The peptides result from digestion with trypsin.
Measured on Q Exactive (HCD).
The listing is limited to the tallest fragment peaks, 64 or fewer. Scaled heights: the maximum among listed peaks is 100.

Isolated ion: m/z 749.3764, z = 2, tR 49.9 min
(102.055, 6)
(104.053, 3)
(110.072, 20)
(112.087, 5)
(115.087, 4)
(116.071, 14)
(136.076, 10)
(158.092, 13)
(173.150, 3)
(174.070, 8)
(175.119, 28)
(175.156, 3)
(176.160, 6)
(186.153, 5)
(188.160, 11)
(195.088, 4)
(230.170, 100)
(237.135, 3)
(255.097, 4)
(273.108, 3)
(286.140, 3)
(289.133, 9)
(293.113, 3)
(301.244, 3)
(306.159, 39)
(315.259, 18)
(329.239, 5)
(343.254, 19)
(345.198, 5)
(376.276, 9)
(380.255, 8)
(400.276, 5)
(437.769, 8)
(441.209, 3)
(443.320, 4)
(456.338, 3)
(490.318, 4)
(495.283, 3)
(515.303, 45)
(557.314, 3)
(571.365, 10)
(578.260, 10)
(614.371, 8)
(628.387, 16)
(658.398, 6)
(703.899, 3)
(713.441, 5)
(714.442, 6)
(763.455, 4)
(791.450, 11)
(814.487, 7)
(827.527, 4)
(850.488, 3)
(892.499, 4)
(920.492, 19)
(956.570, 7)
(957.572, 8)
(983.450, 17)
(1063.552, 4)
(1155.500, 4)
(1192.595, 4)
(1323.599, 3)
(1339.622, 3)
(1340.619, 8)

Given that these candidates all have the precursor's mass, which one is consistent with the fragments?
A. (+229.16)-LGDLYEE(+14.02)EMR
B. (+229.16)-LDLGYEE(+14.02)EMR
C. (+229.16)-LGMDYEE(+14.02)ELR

(+229.16)-LGDLYEE(+14.02)EMR (A). The b and y ions that match come to 13 for A, 11 for B and 5 for C.

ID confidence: strong
Marked peaks: E immonium at 102.055 | M immonium at 104.053 | R-NH3 immonium at 112.087 | Y immonium at 136.076 | y1-NH3 at 158.092 | y1 at 175.119 | intact tag at 230.170 | int. EE(+14.02)-H2O at 255.097 | int. EE(+14.02) at 273.108 | int. GDL at 286.140 | y2-NH3 at 289.133 | int. YE at 293.113 | y2 at 306.159 | a1 at 315.259 | b1 at 343.254 | b2 at 400.276 | b3 at 515.303 | y4 at 578.260 | b4 at 628.387 | a5 at 763.455 | b5 at 791.450 | a6 at 892.499 | b6 at 920.492 | y7 at 983.450 | b7 at 1063.552 | y9 at 1155.500 | b8 at 1192.595